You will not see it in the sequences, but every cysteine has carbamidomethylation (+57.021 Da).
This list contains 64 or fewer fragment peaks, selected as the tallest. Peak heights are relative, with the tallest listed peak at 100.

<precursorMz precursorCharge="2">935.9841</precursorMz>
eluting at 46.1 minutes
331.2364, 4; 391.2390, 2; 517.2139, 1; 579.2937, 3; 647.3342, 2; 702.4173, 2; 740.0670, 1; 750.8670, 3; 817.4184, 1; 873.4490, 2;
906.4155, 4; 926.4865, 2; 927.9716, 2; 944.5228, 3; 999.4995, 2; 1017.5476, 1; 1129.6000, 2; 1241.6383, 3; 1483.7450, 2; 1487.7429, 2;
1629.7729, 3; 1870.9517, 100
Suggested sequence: IKTTDAAGNVSAYSTPFK
Est. probability: 0.90
Modified residues: none
Calculated mass: 1869.9472 Da
Precursor error: +3.4 ppm
Matched intensity: 8%
Cleavages seen: 5 of 17
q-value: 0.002
Observed mass: 1869.954 Da
Order not shown by the fragments: I1-K2, T3-A6, A7-N9, V10-A12, Y13-T15, P16-K18
Labelled peaks: 391.2390 is y3, 999.4995 is y9, 1129.6000 is b12, 1241.6383 is y12, 1629.7729 is y16

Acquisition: The sample comes from Flavobacterium johnsoniae. Experimental condition: medium: CYE medium. The proteins underwent trypsin digestion. Instrument | timsTOF Pro.